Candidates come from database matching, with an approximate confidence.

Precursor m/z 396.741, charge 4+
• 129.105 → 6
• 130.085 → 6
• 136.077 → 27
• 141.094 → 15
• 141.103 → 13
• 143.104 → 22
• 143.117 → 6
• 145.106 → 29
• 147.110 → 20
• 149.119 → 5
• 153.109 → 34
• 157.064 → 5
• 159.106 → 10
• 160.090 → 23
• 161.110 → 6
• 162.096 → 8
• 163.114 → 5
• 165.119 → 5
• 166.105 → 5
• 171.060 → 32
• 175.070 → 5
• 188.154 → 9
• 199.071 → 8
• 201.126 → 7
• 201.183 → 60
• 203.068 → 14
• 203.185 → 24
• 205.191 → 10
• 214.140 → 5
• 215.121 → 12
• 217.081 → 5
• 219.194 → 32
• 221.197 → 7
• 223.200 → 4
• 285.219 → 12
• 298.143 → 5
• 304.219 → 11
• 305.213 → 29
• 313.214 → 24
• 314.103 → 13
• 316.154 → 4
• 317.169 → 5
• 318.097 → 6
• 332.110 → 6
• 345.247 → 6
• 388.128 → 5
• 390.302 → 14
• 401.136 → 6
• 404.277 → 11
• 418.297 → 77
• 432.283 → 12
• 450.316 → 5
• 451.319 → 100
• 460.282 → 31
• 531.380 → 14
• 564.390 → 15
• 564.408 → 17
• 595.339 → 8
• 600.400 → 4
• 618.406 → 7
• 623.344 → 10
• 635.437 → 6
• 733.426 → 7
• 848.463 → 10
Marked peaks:
- y1, 451.32
- y2, 564.41
- y3, 635.44
- b1, 418.30
- b2, 531.38
- b3, 618.41
- b4, 733.43
- b5, 848.46
- b3-H2O, 600.40
- a1, 390.30
- internal-DDT, 332.11
- intact tag, 305.21
Putative peptide: [+304.2054]-ILSDDTALK[+304.2054]
Est. probability: 0.99
Modified residues: an iTRAQ 8-plex tag on the N-terminus and an iTRAQ 8-plex tag on K9; Elemental formula: C56[13C]14H122N16[15N]2O22; Intensity explained: 30%; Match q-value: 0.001; Protein match: UV excision repair protein RAD23 homolog B (Rad23b, P54728); Position in protein: 52-60; Measured neutral mass: 1582.935 Da

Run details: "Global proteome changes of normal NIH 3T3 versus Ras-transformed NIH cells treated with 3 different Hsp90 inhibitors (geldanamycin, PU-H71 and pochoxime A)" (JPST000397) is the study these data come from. Sample organism: Mus musculus. Sample details: material: cultured fibroblast cells; time: 24 h treatment; medium: DMEM with 10% fetal bovine serum; mixed in run: normal NIH-3T3 and Ras-transformed NIH-3T3 cells treated with vehicle (DMSO), geldanamycin, PU-H71 or pochoxime A. Digestion was done with trypsin. MS used: TripleTOF 5600.